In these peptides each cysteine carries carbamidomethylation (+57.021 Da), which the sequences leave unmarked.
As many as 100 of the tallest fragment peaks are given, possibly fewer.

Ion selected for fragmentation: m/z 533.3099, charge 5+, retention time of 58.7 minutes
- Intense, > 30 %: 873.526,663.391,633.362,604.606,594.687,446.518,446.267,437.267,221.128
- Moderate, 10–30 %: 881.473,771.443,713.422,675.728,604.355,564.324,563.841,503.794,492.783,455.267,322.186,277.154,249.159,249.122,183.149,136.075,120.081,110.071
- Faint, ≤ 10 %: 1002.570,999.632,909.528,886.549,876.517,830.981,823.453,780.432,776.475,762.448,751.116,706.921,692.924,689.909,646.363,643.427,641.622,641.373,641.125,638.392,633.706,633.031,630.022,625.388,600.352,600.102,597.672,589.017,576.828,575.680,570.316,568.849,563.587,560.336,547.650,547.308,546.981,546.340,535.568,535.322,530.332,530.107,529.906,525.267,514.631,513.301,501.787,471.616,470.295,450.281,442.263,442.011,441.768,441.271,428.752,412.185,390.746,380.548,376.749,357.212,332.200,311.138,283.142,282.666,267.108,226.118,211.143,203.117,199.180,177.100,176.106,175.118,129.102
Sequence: TFYLIKDIRFLLHEPIVNKFR [99%]
Mods: none
Elemental formula: C129H200N32O29
Mass error: -1.0 ppm
From protein: Pescadillo homolog (PES1, O00541)
Location: 63-83
Order not shown by the fragments: T1-F2, I8-L12
Fragment annotation: {"221.128": "a2", "437.267": "y7 2+", "873.526": "y7", "594.687": "y14 3+", "663.391": "y5", "564.324": "y4", "249.122": "b2", "136.075": "immonium Y", "881.473": "b7", "249.159": "int YL-CO", "713.422": "y17 3+", "110.071": "immonium H", "492.783": "y8-H2O 2+", "322.186": "y2", "675.728": "y16 3+", "120.081": "immonium F", "183.149": "int PI-CO", "277.154": "int YL", "412.185": "b3", "450.281": "y3", "776.475": "y6", "751.116": "y18 3+", "525.267": "b4", "283.142": "int FY-CO", "211.143": "int PI", "175.118": "y1", "470.295": "int LIKD", "570.316": "y9 2+", "1002.570": "y8", "380.548": "y9 3+", "267.108": "int HE", "428.752": "y7-NH3 2+", "529.906": "p-NH3 5+", "762.448": "b12 2+", "332.200": "y5 2+", "501.787": "y8 2+", "311.138": "int FY", "357.212": "int IKD", "530.107": "p-NH3 5+ isotope", "282.666": "y4 2+", "633.031": "y15 3+", "646.363": "y5-NH3", "830.981": "b13 2+"}

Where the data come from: This sample is of Homo sapiens origin. Digestion: trypsin. The peptide ions were fragmented by HCD.